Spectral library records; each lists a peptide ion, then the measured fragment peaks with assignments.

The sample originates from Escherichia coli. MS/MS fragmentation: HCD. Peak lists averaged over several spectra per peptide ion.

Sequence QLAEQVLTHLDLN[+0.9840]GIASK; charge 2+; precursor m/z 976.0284
136.076 22
147.113 27 y1
169.134 11
171.113 9 GI internal
175.119 21
196.145 8
197.129 24 LT-H2O internal
201.087 21 AE internal
201.123 9
214.155 39 a2
215.139 13 LT internal
216.135 11 y2-H2O
224.139 9 b2-H2O
225.123 9 b2-NH3
228.135 9 QV internal
234.145 45 y2
240.098 8 EQ-H2O internal
242.150 37 b2
251.150 10 HL internal
258.109 13 EQ internal
268.166 8
295.176 8 b3-H2O
296.160 16 b3-NH3
305.182 50 y3
313.187 22 b3
329.146 19 AEQ internal
339.167 8
418.266 9 y4
424.218 12 b4-H2O
425.202 17 b4-NH3
428.214 11 AEQV internal
442.228 19 b4
475.288 60 y5
552.278 11 b5-H2O
553.262 23 b5-NH3
570.290 12 b5
590.315 51 y6
651.342 11 b6-H2O
652.329 29 b6-NH3
669.357 13 b6
703.400 38 y7
758.395 9 b14-H2O++
764.417 10
818.426 27 y8
855.458 19 y16++
866.459 8 b8-NH3
931.509 25 y9
958.516 26
967.026 42 precursor-H2O++
967.521 100 precursor-NH3++
1050.554 14 y10-H2O
1068.569 39 y10
1116.598 13 b10-NH3
1133.631 10 b10
1169.617 45 y11
1231.634 20 b11-NH3
1248.658 13 b11
1282.701 43 y12
1344.718 15 b12-NH3
1381.773 21 y13
1459.749 16 b13-NH3
1476.768 14 b13
1516.766 12 b14-NH3
1709.908 12 y16
P(correct): 99%

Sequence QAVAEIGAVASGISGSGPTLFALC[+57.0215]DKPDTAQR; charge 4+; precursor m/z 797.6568
120.081 46 immonium F
129.103 9
143.118 12
175.120 18 y1
187.108 23
200.104 8 b2
201.088 9 AE internal
215.103 37
215.140 9 TL internal
227.103 8
233.165 12 LF-CO internal
243.135 35 EI internal
251.122 15
261.160 11 LF internal
279.117 9
282.146 11 b3-NH3
299.172 14 b3
317.151 10
353.183 10 b4-NH3
362.172 42
363.182 22
370.701 12
420.236 23
455.754 11
462.250 14
475.264 26 y4
482.225 8 b5-NH3
499.251 8 b5
550.234 11
590.311 14
628.346 30
669.358 11 b7
677.878 8
687.344 38 y6
703.394 14
711.347 12 y12++
722.385 15 b8-H2O
723.376 10 b8-NH3
740.396 44 b8
767.887 8 y13++
815.439 31 y7
832.437 17
839.466 14 b9
866.940 22 y15++
895.449 25 y16++
916.499 10
930.465 12 y8
938.966 15 y17++
948.466 13
967.478 41 y18++
1010.994 57 y19++
1020.581 9
1029.588 8
1036.546 11 b12-H2O
1090.498 25 y9
1096.047 11 y21++
1103.555 100
1139.563 9 y22++
1203.578 20 y10
1234.595 34
1255.682 30
1274.620 28 y11
1381.664 10
1421.689 28 y12
P(correct): 99%

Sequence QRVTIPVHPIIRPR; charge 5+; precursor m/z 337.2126
120.082 37
129.103 8
157.135 10
159.078 6
166.062 8
169.135 40 PV-CO internal
175.120 14 y1
183.150 11
185.166 5
187.145 6
197.130 9 PV internal
220.110 5
234.142 9 b4-H2O++
234.635 5 b4-NH3++
235.120 5 HP internal
237.137 14 VH internal
251.172 9 y6+++
265.131 6
268.142 17 b2-NH3
268.173 6
271.926 6
272.175 8 y2
272.684 9
285.169 7 b2
296.858 16 y7+++
310.117 32
327.726 8 y5++
330.197 8
339.215 7
341.221 11
361.222 21
362.232 38 y9+++
362.729 27
365.716 7
367.211 8 b3-NH3
367.740 6 y6-NH3++
376.253 100 y6++
384.238 5 b3
391.238 12
424.230 5
435.778 16
440.262 11
444.783 58 y7++
448.754 49
450.249 10
457.290 6 a4
467.275 11 b4-H2O
468.260 35 b4-NH3
473.323 8
474.308 33
485.287 28 b4
488.289 10
494.318 17 y8++
524.334 7 y4-NH3
542.844 20 y9++
544.359 6
553.350 7
581.344 13 b5-NH3
587.391 40
595.397 7
654.443 5 y5
734.471 9 y6-NH3
751.498 32 y6
777.465 5 b7-NH3
P(correct): 99%

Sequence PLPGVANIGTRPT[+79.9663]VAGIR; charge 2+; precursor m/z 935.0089
129.102 2
130.086 1
136.062 9
136.076 3
147.113 2
150.055 2
152.057 1
155.081 1 PG internal
175.119 6 y1
183.149 4 a2
211.144 3 b2
214.097 1
218.150 1
226.155 1
261.126 2
261.156 2
302.042 4
325.186 2 PGVA internal
330.059 1
345.224 3 y3
410.026 2
416.261 5 y4
428.036 4
508.003 2
515.329 7 y5
695.419 4 y7-H3PO4
729.071 4
771.946 2
772.440 6
780.951 31 y16-H3PO4++
789.956 4
794.398 1
820.933 1 y16-H2O++
821.432 2 y16-NH3++
829.939 14 y16++
837.493 3 y17-H3PO4++
851.494 3
864.006 1
872.021 1
877.014 5
877.512 7
886.019 100 precursor-H3PO4++
895.025 14
926.003 1 precursor-H2O++
926.502 2 precursor-NH3++
966.500 4
992.562 1
1009.593 2 y10-H3PO4
1021.543 2
1022.034 4
1030.548 22
1076.619 3 b11
1107.564 2 y10
1256.712 4 b13-H3PO4
1307.753 2 y13-H3PO4
1355.780 1 b14-H3PO4
1405.726 1 y13
1560.894 1 y16-H3PO4
P(correct): 98%

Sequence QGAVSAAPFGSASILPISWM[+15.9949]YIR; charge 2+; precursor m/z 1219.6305
175.119 29 y1
186.088 15 b2
200.104 8
228.135 10 GAV internal
240.099 9 b3-NH3
257.124 40 b3
269.126 10
283.141 11
311.172 28
326.146 12
328.199 9 a4
338.183 11 b4-H2O
339.166 27 b4-NH3
340.163 14 b4-NH3 isotope
356.193 16 b4
358.172 13
368.195 9
380.156 13
382.211 10
386.205 11
397.182 26
408.189 17
415.192 12
426.200 14 b5-NH3
439.231 9
442.211 13
457.241 14
468.221 20
479.225 31
486.231 16
496.252 15 b6-H2O
497.239 15 b6-NH3
514.262 16 b6
540.283 9
547.253 9 PFGSAS internal
567.290 24 b7-H2O
568.278 21 b7-NH3
585.300 24 b7
598.305 10 y4
642.326 11
807.417 11 y6-CH4SO
871.417 20 y6
927.485 12 y16++
1017.553 46 y8-CH4SO
1081.551 86 y8
1130.635 20 y9-CH4SO
1178.624 13
1194.633 36 y9
1201.621 13
1210.624 15 precursor-H2O++
1215.572 21
1307.717 12 y10
1330.749 16 y11-CH4SO
1394.745 19 y11
1465.776 15 y12
1545.842 14 y14-CH4SO
1552.813 12 y13
1609.839 17 y14
1789.971 100 y16-CH4SO
1853.973 95 y16
1860.999 18 y17-CH4SO
1924.999 17 y17
2020.076 13
2084.074 12
P(correct): 99%

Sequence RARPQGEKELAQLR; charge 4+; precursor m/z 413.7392
129.103 29
136.077 21
173.130 15
175.120 23 y1
288.205 26 y2
301.143 17
342.195 22
345.523 46
351.528 30 b9+++
379.891 52
384.220 17
389.222 26 b10+++
398.216 30 b7++
399.237 14 y3-NH3
403.570 35
406.732 26
409.239 16 precursor-H2O++++
409.488 24 precursor-NH3++++
409.738 17 precursor-NH3++++ isotope
416.264 53 y3
454.265 13
462.266 65 b8++
487.302 100 y4
512.790 21
517.782 16 b9-H2O++
526.788 47 b9++
600.387 38 y5
729.429 10 y6
P(correct): 99%